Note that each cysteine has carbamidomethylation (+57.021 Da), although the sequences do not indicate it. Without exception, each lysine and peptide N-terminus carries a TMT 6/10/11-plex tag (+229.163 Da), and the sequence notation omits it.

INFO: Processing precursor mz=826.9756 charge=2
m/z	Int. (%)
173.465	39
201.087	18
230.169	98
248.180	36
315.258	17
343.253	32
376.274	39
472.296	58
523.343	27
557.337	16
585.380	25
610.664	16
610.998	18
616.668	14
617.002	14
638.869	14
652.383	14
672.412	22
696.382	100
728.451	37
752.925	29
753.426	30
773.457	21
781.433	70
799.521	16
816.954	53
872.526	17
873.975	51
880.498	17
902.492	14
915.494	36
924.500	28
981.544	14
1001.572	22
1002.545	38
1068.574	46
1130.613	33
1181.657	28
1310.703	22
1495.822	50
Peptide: LEISTVEEFK - almost certain, 99%
Molecular formula: C70[13C]8H127N13[15N]2O23; Monoisotopic mass: 1651.9438 Da; Taxon: Chaetomium thermophilum
Assignments:
m/z 376.27: y1
m/z 523.34: y2
m/z 652.38: y3
m/z 781.43: y4
m/z 880.50: y5
m/z 981.54: y6
m/z 1068.57: y7
m/z 1181.66: y8
m/z 1310.70: y9
m/z 343.25: b1
m/z 472.30: b2
m/z 585.38: b3
m/z 672.41: b4
m/z 773.46: b5
m/z 872.53: b6
m/z 1001.57: b7
m/z 1130.61: b8
m/z 315.26: a1
m/z 230.17: cleaved tag

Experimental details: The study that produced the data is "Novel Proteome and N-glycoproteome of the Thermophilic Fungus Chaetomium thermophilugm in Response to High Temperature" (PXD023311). The biological material was derived from Thermochaetoides thermophila. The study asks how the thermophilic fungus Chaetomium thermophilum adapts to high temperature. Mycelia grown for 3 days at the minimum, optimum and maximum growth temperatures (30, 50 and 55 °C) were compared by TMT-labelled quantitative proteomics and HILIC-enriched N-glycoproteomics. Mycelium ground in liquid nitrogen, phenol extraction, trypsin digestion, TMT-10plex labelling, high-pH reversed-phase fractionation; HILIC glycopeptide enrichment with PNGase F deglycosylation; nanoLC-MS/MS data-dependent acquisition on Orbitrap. Protein digestion was performed with trypsin. Setup: Q Exactive Plus, HCD.